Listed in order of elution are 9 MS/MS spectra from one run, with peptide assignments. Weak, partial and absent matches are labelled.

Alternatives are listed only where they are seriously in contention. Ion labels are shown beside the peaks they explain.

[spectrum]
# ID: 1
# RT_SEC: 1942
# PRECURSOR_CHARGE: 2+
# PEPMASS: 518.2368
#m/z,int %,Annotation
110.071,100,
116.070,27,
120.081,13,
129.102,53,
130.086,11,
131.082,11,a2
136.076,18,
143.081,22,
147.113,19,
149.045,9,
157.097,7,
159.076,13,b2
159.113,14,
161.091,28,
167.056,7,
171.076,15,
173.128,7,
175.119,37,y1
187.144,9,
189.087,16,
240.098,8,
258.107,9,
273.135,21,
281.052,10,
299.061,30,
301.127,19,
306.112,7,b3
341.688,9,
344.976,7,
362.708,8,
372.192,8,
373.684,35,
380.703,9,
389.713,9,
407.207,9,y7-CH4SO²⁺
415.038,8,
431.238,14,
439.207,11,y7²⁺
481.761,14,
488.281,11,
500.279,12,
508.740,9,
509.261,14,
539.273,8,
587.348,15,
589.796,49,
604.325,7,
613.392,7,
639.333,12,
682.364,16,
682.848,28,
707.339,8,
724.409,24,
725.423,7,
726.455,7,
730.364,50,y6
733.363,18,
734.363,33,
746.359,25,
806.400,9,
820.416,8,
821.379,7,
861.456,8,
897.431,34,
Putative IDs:
  SAM[+15.9949]PMQQAR (confidence 0.15)
  SAMPM[+15.9949]QQAR (confidence 0.10)
  none of these (confidence 0.75)
The doubt is over which residue is modified.

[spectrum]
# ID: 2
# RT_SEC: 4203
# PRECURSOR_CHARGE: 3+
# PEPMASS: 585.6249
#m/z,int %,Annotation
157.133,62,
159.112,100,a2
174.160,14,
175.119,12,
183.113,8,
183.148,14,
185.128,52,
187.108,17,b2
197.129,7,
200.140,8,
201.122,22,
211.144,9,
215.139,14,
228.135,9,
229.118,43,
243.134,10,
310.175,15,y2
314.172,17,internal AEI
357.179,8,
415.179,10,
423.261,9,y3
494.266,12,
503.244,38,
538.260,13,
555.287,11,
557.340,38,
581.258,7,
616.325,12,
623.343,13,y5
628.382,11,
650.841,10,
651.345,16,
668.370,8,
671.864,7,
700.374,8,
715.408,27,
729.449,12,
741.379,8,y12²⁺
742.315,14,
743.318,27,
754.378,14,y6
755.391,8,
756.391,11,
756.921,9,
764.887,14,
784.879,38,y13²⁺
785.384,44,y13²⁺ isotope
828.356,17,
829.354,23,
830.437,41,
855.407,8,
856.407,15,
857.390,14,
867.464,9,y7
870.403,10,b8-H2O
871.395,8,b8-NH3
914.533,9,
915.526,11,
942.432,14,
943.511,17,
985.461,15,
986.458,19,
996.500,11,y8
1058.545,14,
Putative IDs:
  SVSNNEKEIMAEIYK (confidence 0.99)
Chemical formula: C75H123N19O27S
Monoisotopic mass: 1753.8557 Da
Precursor error: -1.6 ppm
Matched intensity: 27%
Bond coverage: 8 of 14
Protein: Cathepsin B (Ctsb, G3H0L9)

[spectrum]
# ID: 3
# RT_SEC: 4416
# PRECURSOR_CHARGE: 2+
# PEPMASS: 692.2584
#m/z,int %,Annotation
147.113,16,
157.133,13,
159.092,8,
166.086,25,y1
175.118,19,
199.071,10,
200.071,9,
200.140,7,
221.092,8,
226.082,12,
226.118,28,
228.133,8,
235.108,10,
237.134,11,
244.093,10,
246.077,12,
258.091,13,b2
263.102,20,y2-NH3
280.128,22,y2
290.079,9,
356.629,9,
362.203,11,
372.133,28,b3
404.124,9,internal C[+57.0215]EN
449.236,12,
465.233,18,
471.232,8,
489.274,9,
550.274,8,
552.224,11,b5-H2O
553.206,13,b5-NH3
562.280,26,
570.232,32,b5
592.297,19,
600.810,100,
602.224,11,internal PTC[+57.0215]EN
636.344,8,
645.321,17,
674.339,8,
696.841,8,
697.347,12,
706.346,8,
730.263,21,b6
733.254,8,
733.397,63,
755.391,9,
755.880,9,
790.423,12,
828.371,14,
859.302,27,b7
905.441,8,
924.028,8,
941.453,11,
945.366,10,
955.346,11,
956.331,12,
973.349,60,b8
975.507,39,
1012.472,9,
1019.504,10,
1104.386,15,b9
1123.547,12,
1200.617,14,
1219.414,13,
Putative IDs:
  C[+57.0215]PNPTC[+57.0215]ENMNF (confidence 0.98)
Chemical formula: C55H82N16O20S3
Monoisotopic mass: 1382.5053 Da
Precursor error: -2.2 ppm
Matched intensity: 29%
Bond coverage: 8 of 10

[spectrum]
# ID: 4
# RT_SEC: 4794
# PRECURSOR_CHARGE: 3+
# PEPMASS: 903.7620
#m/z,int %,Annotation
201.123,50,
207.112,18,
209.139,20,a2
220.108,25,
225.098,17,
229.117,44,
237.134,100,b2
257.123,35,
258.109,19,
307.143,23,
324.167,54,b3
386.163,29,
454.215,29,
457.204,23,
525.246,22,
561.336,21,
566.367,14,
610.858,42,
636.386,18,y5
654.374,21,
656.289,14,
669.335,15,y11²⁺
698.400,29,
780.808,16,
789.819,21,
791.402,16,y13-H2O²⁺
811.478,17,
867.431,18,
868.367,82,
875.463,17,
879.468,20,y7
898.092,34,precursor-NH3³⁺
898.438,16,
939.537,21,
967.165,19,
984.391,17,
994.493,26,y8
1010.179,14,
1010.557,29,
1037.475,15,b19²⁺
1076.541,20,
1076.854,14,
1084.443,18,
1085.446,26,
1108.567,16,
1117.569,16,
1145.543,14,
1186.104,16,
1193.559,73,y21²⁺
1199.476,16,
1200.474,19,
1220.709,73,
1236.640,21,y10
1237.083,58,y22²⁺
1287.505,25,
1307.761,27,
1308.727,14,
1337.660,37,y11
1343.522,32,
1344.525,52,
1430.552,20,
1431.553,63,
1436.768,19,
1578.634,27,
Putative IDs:
  VHSPSGALEECYVTEIDQDKYAVR (confidence 0.90)
Chemical formula: C117H181N31O41S
Monoisotopic mass: 2708.2752 Da
Precursor error: -4.1 ppm
Matched intensity: 28%
Bond coverage: 7 of 23

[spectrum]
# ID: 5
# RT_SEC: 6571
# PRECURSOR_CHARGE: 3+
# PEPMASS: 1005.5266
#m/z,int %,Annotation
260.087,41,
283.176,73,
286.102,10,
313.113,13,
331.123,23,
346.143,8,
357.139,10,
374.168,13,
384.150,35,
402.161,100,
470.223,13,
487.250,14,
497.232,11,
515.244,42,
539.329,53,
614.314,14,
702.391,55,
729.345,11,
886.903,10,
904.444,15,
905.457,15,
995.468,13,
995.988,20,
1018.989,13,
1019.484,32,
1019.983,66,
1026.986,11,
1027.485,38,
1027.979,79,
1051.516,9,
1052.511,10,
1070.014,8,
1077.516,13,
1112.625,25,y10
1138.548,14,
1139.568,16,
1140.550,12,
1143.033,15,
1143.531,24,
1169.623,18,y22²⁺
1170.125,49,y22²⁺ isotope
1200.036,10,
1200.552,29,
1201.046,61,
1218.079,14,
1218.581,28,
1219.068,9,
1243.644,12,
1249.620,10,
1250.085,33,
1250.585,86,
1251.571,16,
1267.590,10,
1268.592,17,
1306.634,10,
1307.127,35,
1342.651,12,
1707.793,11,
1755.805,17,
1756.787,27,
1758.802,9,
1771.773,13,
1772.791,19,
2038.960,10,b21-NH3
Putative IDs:
  ADVTAAFPTLGTDQASELIPGKEELNVVK selected as M+1 (confidence 0.50)
  none of these (confidence 0.50)

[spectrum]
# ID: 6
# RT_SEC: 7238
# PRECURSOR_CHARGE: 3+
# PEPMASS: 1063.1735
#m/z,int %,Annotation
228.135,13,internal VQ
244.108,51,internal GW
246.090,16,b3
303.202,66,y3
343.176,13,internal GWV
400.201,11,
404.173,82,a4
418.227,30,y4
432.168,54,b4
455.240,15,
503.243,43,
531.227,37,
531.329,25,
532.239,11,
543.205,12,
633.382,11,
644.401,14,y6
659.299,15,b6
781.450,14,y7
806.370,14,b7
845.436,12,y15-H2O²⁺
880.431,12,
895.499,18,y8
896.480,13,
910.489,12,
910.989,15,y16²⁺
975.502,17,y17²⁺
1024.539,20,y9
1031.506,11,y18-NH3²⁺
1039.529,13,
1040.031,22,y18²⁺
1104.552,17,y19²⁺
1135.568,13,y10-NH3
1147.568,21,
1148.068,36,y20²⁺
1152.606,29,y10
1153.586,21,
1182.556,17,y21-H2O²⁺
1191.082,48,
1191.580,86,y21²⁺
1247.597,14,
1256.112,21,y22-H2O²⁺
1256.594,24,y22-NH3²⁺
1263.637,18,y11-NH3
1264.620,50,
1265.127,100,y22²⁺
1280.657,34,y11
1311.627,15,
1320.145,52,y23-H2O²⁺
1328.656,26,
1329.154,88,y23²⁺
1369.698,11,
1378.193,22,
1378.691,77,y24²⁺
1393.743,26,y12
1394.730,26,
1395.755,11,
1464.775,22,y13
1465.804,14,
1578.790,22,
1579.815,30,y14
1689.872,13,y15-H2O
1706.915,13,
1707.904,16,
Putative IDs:
  GMGWVQFSSEEELQN[+0.9840]ALQQENHIIDGVK (confidence 0.70)
  GMGWVQFSSEEELQNALQQENHIIDGVK selected as M+1 (confidence 0.25)
Either deamidation, or the instrument picked a heavier isotope.
Protein: SRA stem-loop-interacting RNA-binding protein, mitochondrial isoform X1 (Slirp, A0A9J7JPW5)

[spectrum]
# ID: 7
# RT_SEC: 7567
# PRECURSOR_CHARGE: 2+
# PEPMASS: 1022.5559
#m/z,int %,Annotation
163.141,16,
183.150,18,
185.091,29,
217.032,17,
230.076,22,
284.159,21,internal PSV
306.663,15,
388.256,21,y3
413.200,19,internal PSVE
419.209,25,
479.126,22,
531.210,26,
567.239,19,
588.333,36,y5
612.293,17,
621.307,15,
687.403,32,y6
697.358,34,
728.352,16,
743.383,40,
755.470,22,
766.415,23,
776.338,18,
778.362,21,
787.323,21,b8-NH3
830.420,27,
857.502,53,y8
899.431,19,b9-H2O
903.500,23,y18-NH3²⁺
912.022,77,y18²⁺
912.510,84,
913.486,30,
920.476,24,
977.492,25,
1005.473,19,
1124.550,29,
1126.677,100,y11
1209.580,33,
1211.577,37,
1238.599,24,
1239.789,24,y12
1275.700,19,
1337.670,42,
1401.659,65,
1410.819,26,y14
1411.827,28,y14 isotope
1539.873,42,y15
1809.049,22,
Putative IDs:
  GYPSVEGNIGLVGLVAELQK selected as M+1 (confidence 0.90)
Chemical formula: C92H151N23O29
Monoisotopic mass: 2042.1048 Da
Matched intensity: 38%
Bond coverage: 9 of 19

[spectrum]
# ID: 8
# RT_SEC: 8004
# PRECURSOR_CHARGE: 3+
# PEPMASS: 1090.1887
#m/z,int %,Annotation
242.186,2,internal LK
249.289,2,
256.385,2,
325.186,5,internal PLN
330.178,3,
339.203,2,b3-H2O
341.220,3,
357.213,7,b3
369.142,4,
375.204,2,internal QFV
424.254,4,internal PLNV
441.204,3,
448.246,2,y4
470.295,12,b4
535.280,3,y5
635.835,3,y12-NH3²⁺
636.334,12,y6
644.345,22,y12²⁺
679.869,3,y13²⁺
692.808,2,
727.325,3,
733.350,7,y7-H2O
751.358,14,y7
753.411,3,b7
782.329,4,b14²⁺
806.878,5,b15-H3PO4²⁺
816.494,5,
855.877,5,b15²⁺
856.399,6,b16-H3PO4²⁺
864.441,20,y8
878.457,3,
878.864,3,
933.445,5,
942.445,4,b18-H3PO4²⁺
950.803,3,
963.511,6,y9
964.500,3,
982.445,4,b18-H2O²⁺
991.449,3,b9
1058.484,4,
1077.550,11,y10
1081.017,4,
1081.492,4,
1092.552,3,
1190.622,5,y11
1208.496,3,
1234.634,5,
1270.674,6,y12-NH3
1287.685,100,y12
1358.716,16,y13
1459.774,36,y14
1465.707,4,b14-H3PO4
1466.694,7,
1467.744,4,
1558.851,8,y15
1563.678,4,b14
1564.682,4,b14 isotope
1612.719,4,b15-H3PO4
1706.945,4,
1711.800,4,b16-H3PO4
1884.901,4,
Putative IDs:
  DLKLPDAS[+79.9663]AGEEEQFVTAPLNVLDTSSSVR (confidence 0.95)
Chemical formula: C137H223N36O54P
Monoisotopic mass: 3267.5548 Da
Precursor error: -3.2 ppm
Matched intensity: 81%
Bond coverage: 17 of 29
Protein: Kinectin 1 (Ktn1, A0A8C2MDD5)

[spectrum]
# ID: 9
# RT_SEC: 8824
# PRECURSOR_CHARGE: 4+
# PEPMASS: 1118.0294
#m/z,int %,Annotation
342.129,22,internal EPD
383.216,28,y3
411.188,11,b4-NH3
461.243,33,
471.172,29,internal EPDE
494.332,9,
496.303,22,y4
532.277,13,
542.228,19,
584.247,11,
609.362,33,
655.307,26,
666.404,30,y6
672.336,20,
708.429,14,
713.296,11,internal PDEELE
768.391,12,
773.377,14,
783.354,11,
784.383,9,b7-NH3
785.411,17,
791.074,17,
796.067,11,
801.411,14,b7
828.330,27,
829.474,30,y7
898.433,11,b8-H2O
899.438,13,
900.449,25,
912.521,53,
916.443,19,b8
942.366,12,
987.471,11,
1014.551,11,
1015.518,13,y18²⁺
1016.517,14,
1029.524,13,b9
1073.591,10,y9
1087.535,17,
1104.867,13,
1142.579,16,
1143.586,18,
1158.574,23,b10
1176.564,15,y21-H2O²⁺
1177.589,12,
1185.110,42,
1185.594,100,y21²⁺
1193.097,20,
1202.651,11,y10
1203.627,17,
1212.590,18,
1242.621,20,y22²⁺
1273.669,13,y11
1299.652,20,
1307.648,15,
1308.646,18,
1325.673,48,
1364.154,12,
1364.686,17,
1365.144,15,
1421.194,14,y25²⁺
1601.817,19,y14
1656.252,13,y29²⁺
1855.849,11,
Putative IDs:
  QALDM[+15.9949]ILDLEPDEELEDNPN[+0.9840]QSDLIEQAAEMLYGLIHAR (confidence 0.25)
  QALDMILDLEP[+15.9949]DEELEDNPN[+0.9840]QSDLIEQAAEMLYGLIHAR (confidence 0.15)
  QALDM[+15.9949]ILDLEPDEELEDNPNQSDLIEQAAEMLYGLIHAR selected as M+1 (confidence 0.15)
  QALDM[+15.9949]ILDLEPDEELEDNPNQ[+0.9840]SDLIEQAAEMLYGLIHAR (confidence 0.15)
  none of these (confidence 0.30)

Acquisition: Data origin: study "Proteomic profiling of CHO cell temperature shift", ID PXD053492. Sample source (organism): Cricetulus griseus. Digestion: trypsin. Peptides were fragmented with HCD and the spectra were recorded on Orbitrap Eclipse.